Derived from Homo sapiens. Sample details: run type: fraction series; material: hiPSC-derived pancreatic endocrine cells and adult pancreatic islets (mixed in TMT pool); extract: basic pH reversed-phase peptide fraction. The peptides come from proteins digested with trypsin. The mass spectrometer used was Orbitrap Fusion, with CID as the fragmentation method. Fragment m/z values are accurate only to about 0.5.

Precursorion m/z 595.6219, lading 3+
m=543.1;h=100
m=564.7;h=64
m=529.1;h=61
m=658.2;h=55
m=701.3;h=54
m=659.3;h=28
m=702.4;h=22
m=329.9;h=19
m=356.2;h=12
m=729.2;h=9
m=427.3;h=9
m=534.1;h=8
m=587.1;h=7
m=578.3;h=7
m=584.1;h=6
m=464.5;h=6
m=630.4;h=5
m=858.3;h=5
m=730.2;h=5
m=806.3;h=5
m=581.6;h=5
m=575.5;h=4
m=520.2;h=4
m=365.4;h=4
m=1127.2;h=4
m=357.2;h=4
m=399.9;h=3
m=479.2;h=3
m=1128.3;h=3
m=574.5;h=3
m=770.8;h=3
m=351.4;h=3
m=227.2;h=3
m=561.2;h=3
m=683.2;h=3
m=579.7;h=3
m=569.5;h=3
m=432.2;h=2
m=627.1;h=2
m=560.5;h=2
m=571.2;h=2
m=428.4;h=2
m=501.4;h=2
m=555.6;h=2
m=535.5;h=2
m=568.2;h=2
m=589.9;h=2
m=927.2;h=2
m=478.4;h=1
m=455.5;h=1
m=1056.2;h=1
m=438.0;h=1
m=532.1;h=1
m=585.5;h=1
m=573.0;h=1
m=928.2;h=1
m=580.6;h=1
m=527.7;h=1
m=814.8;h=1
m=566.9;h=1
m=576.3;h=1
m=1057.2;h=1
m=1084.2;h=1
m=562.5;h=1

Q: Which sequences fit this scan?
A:
#1 [+229.1629]-AAEEAPEEAPEDAAR, 99%

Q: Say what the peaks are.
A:
mz,ion
329.9,y6++
356.2,y7-H2O++
432.2,y4
529.1,b8++
543.1,y10++
561.2,y5
564.7,b9++
578.3,y11++
630.4,b4
658.2,y6
659.3,y6 iso1
683.2,b5-H2O
701.3,b5
702.4,b5 iso1
729.2,y7
730.2,y7 iso1
858.3,y8

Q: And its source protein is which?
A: Protein lin-28 homolog A (LIN28A, Q9H9Z2), residues 16 to 30.

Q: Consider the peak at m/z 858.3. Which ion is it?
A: The peak at m/z 858.3 is y8: the last 8 residues (EAPEDAAR), charge 1+.